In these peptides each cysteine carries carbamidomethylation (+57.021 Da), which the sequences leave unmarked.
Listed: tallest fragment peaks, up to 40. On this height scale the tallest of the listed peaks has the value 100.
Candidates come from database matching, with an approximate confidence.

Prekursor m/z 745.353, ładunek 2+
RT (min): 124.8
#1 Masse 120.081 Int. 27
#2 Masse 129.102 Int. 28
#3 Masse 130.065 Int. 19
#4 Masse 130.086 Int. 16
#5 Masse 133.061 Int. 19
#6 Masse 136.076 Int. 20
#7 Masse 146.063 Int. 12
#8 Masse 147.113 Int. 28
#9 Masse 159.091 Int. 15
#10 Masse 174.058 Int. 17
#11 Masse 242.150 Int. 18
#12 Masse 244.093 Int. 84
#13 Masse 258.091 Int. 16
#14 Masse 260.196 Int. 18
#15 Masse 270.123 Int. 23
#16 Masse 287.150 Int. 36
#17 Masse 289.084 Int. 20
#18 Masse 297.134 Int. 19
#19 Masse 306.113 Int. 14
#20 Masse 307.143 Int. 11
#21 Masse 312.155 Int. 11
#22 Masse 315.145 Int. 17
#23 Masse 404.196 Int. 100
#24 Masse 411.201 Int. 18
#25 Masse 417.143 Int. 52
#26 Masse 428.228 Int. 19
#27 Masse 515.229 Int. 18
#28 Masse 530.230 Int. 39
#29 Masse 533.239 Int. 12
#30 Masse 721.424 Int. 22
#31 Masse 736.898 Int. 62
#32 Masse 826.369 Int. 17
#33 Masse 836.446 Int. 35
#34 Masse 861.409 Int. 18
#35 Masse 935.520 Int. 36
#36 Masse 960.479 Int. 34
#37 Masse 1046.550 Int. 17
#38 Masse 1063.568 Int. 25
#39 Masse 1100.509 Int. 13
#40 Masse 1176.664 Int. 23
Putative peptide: (ac)-MDQIVNTLEPCK (0.99)
Mods: acetylation on the N-terminus
Calculated mass: 1488.6953 Da
Bonds covered: 9 of 11
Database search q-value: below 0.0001
Observed mass: 1488.691 Da
Matched peaks:
* 147.113 = y1+
* 307.143 = y2+
* 404.196 = y3+
* 533.239 = y4+
* 861.409 = y7+
* 960.479 = y8+
* 174.058 = b1+
* 289.084 = b2+
* 417.143 = b3+
* 530.230 = b4+
* 129.102 = y1-H2O+
* 130.086 = y1-NH3+
* 515.229 = y4-H2O+
* 826.369 = b7-H2O+
* 146.063 = a1+
Probably mixed in: QWLQVDFSNIIK/2 at m/z 745.90, with y2+ 260.196, b2+ 315.145, b3+ 428.228, y6+ 721.424, y7+ 836.446, y8+ 935.520, y10+ 1176.664

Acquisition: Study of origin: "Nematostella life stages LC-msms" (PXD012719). Taxon: Nematostella vectensis. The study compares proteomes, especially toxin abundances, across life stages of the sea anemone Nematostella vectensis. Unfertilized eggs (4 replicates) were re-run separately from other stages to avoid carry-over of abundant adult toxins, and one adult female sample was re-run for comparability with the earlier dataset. The proteins had been digested by trypsin. The spectra come from Q Exactive, and fragmentation was by HCD.